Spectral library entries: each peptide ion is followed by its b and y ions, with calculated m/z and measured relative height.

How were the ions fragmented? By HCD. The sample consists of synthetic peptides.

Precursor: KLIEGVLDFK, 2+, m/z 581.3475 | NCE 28
[147.113,15] <y1>
[242.186,14] <b2>
[294.181,100] <y2>
[355.270,13] <b3>
[409.208,10] <y3>
[434.761,1] <b8++>
[460.758,1] <y8++>
[484.313,8] <b4>
[517.300,1] <y9++>
[522.292,9] <y4>
[541.334,2] <b5>
[621.361,2] <y5>
[640.403,7] <b6>
[678.382,19] <y6>
[753.487,4] <b7>
[807.425,23] <y7>
[868.514,41] <b8>
[920.509,47] <y8>
[1015.582,5] <b9>
[1033.593,28] <y9>

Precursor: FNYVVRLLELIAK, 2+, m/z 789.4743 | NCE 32
[147.113,73] <y1>
[218.150,100] <y2>
[262.119,31] <b2>
[331.234,19] <y3>
[425.182,21] <b3>
[444.318,22] <y4>
[524.250,6] <b4>
[567.819,32] <b9++>
[573.361,5] <y5>
[624.361,16] <b10++>
[779.420,14] <b6>
[892.504,8] <b7>
[1005.588,19] <b8>
[1054.698,6] <y9>
[1134.631,92] <b9>
[1153.767,6] <y10>
[1247.715,91] <b10>
[1316.830,6] <y11>
[1360.799,51] <b11>
[1431.836,23] <b12>

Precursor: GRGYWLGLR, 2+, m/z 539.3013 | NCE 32
[175.119,100] <y1>
[214.130,27] <b2>
[271.151,2] <b3>
[288.203,5] <y2>
[322.698,2] <y5++>
[345.224,31] <y3>
[395.703,4] <b7++>
[434.215,6] <b4>
[458.309,33] <y4>
[510.791,8] <y8++>
[620.294,16] <b5>
[644.388,42] <y5>
[733.378,31] <b6>
[790.399,50] <b7>
[807.451,14] <y6>
[864.473,88] <y7>
[903.484,43] <b8>

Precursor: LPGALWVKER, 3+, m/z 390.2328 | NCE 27
[175.119,14] <y1>
[211.144,4] <b2>
[216.632,2] <y3++>
[266.166,3] <y4++>
[268.166,1] <b3>
[304.162,9] <y2>
[339.203,14] <b4>
[359.206,13] <y5++>
[415.748,14] <y6++>
[432.257,31] <y3>
[451.266,12] <y7++>
[479.777,79] <y8++>
[528.303,100] <y9++>
[531.325,34] <y4>
[638.366,1] <b6>
[717.404,34] <y5>
[830.488,8] <y6>
[901.525,3] <y7>
[958.547,8] <y8>

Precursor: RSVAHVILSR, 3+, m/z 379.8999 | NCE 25
[175.119,10] <y1>
[244.140,1] <b2>
[244.663,1] <y4++>
[276.156,100] <b5++>
[294.197,1] <y5++>
[325.690,30] <b6++>
[343.209,3] <b3>
[362.727,7] <y6++>
[375.235,43] <y3>
[382.232,7] <b7++>
[398.245,8] <y7++>
[414.246,62] <b4>
[438.774,1] <b8++>
[488.319,99] <y4>
[491.296,1] <y9++>
[551.305,56] <b5>
[587.388,46] <y5>
[650.373,4] <b6>
[724.446,1] <y6>
[795.484,1] <y7>

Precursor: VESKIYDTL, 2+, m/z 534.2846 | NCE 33
[132.102,93] <y1>
[229.118,93] <b2>
[233.150,61] <y2>
[316.150,10] <b3>
[348.177,8] <y3>
[418.213,8] <b7++>
[444.245,18] <b4>
[468.737,4] <b8++>
[511.240,7] <y4>
[557.329,38] <b5>
[624.324,10] <y5>
[720.393,22] <b6>
[752.419,12] <y6>
[835.420,33] <b7>
[839.451,100] <y7>
[936.467,19] <b8>
[968.494,41] <y8>

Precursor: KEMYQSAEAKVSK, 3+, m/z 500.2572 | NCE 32
[147.113,27] <y1>
[231.158,3] <y4++>
[234.145,48] <y2>
[258.145,17] <b2>
[266.676,29] <y5++>
[276.628,1] <b4++>
[331.198,7] <y6++>
[333.213,46] <y3>
[340.657,21] <b5++>
[366.716,21] <y7++>
[384.173,10] <b6++>
[389.185,44] <b3>
[410.232,32] <y8++>
[461.308,32] <y4>
[474.261,8] <y9++>
[532.345,78] <y5>
[552.249,76] <b4>
[555.793,17] <y10++>
[621.313,15] <y11++>
[633.313,5] <b11++>
[661.388,100] <y6>
[676.829,16] <b12++>
[680.307,26] <b5>
[685.835,18] <y12++>
[732.425,47] <y7>
[767.339,23] <b6>
[819.457,71] <y8>
[838.376,12] <b7>
[947.516,8] <y9>
[967.419,7] <b8>
[1038.456,6] <b9>
[1110.579,5] <y10>